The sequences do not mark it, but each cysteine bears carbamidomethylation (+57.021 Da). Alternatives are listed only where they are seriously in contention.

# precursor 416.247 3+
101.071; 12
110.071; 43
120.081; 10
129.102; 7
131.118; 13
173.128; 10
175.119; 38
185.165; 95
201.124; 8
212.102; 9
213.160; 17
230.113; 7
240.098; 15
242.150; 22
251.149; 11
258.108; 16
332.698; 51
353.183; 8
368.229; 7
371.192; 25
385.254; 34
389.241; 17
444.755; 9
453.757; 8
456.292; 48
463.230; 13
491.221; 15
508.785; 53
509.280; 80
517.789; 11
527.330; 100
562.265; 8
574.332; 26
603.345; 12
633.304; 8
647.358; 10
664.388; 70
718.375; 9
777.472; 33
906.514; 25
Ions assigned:
  101.07 Imm-Q
  110.07 Imm-H
  175.12 y1
  185.17 a2
  213.16 b2
  230.11 internal QE-CO
  240.10 internal QE-H2O
  242.15 internal LQ
  251.15 internal LH
  258.11 internal QE
  332.70 y6²⁺
  353.18 internal LQE-H2O
  368.23 y3-NH3
  371.19 internal LQE
  385.25 y3
  389.24 y7²⁺
  444.76 y8-H2O²⁺
  453.76 y8²⁺
  456.29 y4
  508.79 y9-H2O²⁺
  509.28 y9-NH3²⁺
  517.79 y9²⁺
  527.33 y5
  574.33 y10²⁺
  647.36 y6-NH3
  664.39 y6
  777.47 y7
  906.51 y8
Call: VLQELHAAPIR
Match probability: 0.99
Elemental formula: C56H95N17O15; Cleavages seen: 9 of 10; Protein match: Inosine 5-monophosphate dehydrogenase (RAM_03950, A0A9R0NRF6); Order not fixed by the main ion series: P9-I10

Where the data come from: Sample from Amycolatopsis mediterranei S699. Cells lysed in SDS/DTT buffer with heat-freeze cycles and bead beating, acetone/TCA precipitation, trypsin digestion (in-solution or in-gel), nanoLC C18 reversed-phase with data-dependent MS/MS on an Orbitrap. The sample: material: cells. Digestion protease: trypsin. MS instrument: Q Exactive.